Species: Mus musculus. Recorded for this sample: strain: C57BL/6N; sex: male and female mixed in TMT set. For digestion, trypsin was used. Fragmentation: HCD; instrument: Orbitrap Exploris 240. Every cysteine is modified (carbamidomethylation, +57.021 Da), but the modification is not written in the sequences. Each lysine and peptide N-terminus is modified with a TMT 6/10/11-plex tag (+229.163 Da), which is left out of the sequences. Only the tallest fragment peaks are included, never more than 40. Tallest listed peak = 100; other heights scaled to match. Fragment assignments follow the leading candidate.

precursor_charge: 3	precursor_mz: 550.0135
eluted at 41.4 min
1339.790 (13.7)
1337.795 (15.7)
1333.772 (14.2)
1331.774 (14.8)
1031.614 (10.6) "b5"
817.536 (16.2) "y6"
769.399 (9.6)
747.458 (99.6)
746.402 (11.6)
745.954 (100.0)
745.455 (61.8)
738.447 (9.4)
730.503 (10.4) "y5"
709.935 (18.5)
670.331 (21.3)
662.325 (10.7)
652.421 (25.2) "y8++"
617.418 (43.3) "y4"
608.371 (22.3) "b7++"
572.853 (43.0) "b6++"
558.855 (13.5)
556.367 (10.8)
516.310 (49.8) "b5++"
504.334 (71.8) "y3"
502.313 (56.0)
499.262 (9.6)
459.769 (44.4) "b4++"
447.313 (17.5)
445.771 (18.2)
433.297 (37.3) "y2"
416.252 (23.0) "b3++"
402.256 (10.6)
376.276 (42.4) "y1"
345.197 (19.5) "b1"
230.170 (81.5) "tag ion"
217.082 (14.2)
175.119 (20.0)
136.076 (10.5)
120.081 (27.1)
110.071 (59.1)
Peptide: DKESLLAGK (99%)
Precursor error: +0.7 ppm
Cleavages seen: 7 of 8
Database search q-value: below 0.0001
Source protein: Plasmalemma vesicle-associated protein (Plvap, Q91VC4)
Observed mass: 1647.019 Da
Order not shown by the fragments: K2-E3